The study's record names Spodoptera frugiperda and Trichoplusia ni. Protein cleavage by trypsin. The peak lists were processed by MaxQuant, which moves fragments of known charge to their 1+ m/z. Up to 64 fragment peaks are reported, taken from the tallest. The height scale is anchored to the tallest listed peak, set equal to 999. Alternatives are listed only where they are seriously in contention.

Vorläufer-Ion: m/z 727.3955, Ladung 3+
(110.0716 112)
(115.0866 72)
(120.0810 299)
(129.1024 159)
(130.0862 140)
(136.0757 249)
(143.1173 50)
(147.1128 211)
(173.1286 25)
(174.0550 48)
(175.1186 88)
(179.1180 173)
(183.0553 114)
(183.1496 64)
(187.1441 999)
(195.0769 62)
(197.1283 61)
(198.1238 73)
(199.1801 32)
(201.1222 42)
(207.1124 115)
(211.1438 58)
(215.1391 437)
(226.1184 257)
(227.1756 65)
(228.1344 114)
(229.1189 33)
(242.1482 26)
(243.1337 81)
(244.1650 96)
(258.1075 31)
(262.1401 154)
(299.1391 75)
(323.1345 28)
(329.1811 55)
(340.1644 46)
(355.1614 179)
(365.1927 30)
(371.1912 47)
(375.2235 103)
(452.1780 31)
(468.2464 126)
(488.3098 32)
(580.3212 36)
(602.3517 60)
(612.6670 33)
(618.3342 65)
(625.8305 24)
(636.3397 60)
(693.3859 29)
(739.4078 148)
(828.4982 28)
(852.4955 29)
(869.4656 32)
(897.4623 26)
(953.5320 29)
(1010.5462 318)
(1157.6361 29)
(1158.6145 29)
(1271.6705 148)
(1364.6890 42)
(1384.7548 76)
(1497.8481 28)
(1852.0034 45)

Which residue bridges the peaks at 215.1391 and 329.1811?
The separation is 114.0420, consistent with asparagine (N) at residue mass 114.0429.

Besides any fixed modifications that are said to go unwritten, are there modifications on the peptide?
None to report.

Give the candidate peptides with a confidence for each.
TLNPQELLNFGTLHNILDK, probability 99%

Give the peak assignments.
187.1441 [a2]; 215.1391 [b2]; 1010.5462 [y9]; 120.0810 [immonium F]; 226.1184 [int(PQ)]; 147.1128 [y1]; 355.1614 [int(PQE)]; 129.1024 [y1-H2O]; 262.1401 [y2]; 739.4078 [y6]; 1271.6705 [y11]; 130.0862 [y1-NH3]; 468.2464 [int(PQEL)]; 228.1344 [int(LN)]; 110.0716 [immonium H]; 375.2235 [y3]; 243.1337 [int(EL)]; 1384.7548 [y12]; 198.1238 [int(PQ-CO)]; 227.1756 [int(LL)]; 197.1283 [b2-H2O]; 636.3397 [y11^2+]; 602.3517 [y5]; 329.1811 [b3]; 371.1912 [int(QEL)]; 340.1644 [int(NPQ)]; 1852.0034 [y16]; 201.1222 [int(LD-CO)]; 229.1189 [int(LD)]; 869.4656 [y15-NH3^2+]; 488.3098 [y4]; 199.1801 [int(LL-CO)]; 258.1075 [int(QE)]; 365.1927 [int(LHN)]; 1157.6361 [y10]; 953.5320 [y8]; 852.4955 [y7]; 1497.8481 [y13]